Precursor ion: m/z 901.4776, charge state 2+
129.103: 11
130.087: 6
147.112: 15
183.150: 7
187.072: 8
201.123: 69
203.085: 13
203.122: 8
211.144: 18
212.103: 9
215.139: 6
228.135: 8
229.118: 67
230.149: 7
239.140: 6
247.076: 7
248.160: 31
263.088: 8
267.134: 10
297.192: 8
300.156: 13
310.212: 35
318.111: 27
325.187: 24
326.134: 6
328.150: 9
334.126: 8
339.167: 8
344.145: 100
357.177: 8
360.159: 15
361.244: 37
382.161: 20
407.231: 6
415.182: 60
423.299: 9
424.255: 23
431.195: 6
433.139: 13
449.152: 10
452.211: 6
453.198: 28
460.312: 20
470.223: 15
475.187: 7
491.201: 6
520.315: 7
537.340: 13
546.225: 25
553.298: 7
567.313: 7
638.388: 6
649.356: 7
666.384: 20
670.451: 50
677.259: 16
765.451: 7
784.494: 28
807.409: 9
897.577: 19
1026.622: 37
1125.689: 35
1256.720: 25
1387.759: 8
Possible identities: {"DLDAMMVEINPLVITK": 0.99}
PTMs: none
Calculated monoisotopic mass: 1800.9365 Da
Precursor mass error: +2.3 ppm
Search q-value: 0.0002
Residues the ladder does not order: D1-L2, P11-L12
Matched peaks: 129.103 y1-H2O, 130.087 y1-NH3, 147.112 y1, 183.150 internal PL-CO, 187.072 internal DA, 201.123 a2, 203.085 internal AM, 211.144 internal PL, 212.103 internal NP, 215.139 internal IT, 228.135 internal IN, 229.118 b2, 230.149 y2-H2O, 248.160 y2, 263.088 internal MM, 300.156 internal LDA, 310.212 internal PLV, 318.111 internal DAM, 325.187 internal INP, 326.134 b3-H2O, 334.126 internal AMM, 339.167 internal EIN-H2O, 344.145 b3, 357.177 internal EIN, 360.159 internal MVE, 361.244 y3, 415.182 b4, 423.299 internal PLVI, 424.255 internal NPLV, 431.195 internal LDAM, 449.152 internal DAMM, 460.312 y4, 491.201 internal MMVE, 546.225 b5, 670.451 y6, 677.259 b6, 784.494 y7, 897.577 y8, 1026.622 y9, 1125.689 y10, 1256.720 y11, 1387.759 y12

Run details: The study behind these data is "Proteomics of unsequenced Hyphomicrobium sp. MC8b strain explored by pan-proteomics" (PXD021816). organism=Hyphomicrobium sp. MC8b. Sample details: strain: MC8b; material: cells; medium: mineral minimal medium; time: exponential phase; genome: PRJEB40967. Protein digestion was performed with trypsin. MS/MS acquired on Q Exactive HF.